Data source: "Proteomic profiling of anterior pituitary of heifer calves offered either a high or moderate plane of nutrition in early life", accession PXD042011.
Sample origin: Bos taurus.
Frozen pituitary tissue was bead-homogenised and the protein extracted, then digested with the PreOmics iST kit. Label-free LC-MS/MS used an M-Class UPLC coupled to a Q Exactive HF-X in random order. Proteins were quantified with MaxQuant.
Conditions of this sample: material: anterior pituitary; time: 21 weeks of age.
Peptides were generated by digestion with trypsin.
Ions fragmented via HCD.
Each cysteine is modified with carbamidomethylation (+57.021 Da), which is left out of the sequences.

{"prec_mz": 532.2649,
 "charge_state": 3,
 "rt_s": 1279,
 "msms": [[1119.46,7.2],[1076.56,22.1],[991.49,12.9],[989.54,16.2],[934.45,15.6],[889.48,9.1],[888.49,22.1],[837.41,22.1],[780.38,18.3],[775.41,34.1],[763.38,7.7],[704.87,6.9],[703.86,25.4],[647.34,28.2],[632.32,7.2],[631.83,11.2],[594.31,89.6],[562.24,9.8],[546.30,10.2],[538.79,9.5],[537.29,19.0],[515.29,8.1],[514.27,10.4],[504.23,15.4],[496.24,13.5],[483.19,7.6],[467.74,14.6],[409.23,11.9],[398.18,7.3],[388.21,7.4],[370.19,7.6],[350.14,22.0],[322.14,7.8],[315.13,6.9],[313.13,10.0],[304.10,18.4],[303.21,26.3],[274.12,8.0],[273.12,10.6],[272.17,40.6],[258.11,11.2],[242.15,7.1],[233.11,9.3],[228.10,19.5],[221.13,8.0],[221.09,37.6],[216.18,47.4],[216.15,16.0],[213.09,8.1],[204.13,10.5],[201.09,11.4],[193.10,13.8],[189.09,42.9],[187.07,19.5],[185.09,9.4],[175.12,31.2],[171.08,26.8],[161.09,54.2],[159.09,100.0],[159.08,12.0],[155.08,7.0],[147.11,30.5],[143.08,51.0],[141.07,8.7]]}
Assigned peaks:
147.11	y_1
303.21	y_2
546.30	y_4
647.34	y_5
775.41	y_6
388.21	y_6++
888.49	y_7
989.54	y_8
1076.56	y_9
538.79	y_9++
631.83	y_10++
703.86	y_12++
189.09	b_2
171.08	b_2-H2O
228.10	b_3-H2O
315.13	b_4-H2O
161.09	a_2
159.09	Imm-W
Best candidate: STGSWSTLQTQDRK (0.99)
Modified residues: none | Chemical formula: C66H107N21O25 | Precursor error: -1.1 ppm | Observed mass: 1593.773 Da
Likely also present: YGEAGEGPGWGGAHPR [z=3] - y_1 175.12, b_2 221.09, y_2 272.17, b_3 350.14, y_3 409.23, y_5 537.29, y_6 594.31, y_7 780.38, y_8 837.41